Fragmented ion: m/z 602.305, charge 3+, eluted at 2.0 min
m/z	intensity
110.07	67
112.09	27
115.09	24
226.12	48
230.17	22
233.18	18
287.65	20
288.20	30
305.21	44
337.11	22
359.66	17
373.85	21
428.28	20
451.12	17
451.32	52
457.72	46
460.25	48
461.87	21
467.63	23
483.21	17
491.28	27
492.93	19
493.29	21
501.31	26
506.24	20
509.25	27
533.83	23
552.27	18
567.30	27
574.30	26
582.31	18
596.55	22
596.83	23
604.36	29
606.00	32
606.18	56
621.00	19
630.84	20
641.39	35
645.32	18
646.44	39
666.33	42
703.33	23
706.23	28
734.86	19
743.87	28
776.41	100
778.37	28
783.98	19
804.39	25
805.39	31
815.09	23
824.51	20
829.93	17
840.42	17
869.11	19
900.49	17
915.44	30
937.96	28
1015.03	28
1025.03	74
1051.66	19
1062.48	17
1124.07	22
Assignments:
imm R-NH3: 112.09
y5++: 287.65
intact tag: 305.21
y8-H2O++: 457.72
y4: 460.25
b2: 491.28
y9-H2O++: 506.24
b3: 604.36
y6: 703.33
b5: 776.41
y7: 804.39
Leading candidate: [TMTpro]-GEIGDPQTENPSTR
Conf.: 99%
Backbone bonds with an ion: 7 of 13
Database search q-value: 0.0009

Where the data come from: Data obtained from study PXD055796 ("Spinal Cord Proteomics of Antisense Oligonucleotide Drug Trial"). This one is from Homo sapiens. The sample: run type: fraction series; material: spinal cord tissue; extract: high-pH reversed-phase peptide fraction; fraction: 24. Proteins were cut into peptides with trypsin. Mass spectrometer: Orbitrap Astral. Fragmentation method: HCD.